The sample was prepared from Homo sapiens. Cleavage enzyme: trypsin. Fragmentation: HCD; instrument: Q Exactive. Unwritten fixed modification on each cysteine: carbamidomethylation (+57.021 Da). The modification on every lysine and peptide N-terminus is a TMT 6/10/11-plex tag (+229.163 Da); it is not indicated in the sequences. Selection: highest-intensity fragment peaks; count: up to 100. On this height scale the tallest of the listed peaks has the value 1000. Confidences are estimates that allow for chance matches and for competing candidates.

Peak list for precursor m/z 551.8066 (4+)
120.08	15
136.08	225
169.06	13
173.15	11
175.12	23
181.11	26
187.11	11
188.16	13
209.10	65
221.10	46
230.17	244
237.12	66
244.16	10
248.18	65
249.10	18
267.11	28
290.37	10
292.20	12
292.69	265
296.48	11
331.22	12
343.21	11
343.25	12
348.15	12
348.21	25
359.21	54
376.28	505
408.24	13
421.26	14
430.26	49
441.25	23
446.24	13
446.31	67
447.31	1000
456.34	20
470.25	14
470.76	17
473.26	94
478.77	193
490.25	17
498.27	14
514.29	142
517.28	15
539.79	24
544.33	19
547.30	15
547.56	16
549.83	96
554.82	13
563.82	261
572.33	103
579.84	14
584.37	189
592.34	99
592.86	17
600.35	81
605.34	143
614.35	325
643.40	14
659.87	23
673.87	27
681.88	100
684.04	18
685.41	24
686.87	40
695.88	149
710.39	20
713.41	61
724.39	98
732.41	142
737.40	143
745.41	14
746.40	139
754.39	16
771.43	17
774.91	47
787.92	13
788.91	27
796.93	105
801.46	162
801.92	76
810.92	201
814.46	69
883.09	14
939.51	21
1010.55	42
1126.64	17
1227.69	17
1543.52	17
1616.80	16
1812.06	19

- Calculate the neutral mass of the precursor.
  M = (m/z − 1.00728) × 4 = 2203.197 Da.

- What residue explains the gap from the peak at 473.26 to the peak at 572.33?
  Difference 99.07, in line with valine (V) (residue mass 99.07).

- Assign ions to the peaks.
  376.28 = y1, 447.31 = y2, 584.37 = y3, 292.69 = y3^2+, 713.41 = y4, 814.46 = y5, 539.79 = y7^2+, 359.21 = b1, 473.26 = b2, 572.33 = b3, 685.41 = b4, 421.26 = b5^2+, 478.77 = b6^2+, 514.29 = b7^2+, 1126.64 = b8, 563.82 = b8^2+, 1227.69 = b9, 614.35 = b9^2+, 695.88 = b10^2+, 746.40 = b11^2+, 810.92 = b12^2+, 348.21 = y4-H2O^2+, 939.51 = b6-NH3, 470.25 = b6-NH3^2+, 1010.55 = b7-NH3, 554.82 = b8-H2O^2+, 605.34 = b9-H2O^2+, 686.87 = b10-H2O^2+, 737.40 = b11-H2O^2+, 801.92 = b12-H2O^2+, 331.22 = a1, 544.33 = a3, 547.30 = prec-H2O^4+, 547.56 = prec-NH3^4+, 181.11 = HA-CO internal, 209.10 = HA internal, 249.10 = EH-H2O internal, 267.11 = EH internal, 136.08 = Imm-Y, 230.17 = tag ion

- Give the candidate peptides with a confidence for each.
  * ENVIRDAVTYTEHAK (confidence 0.99)

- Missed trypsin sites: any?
  1, on the C-terminal side of R5.

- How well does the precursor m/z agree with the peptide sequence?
  Computed m/z 551.8073, giving -1.4 ppm error.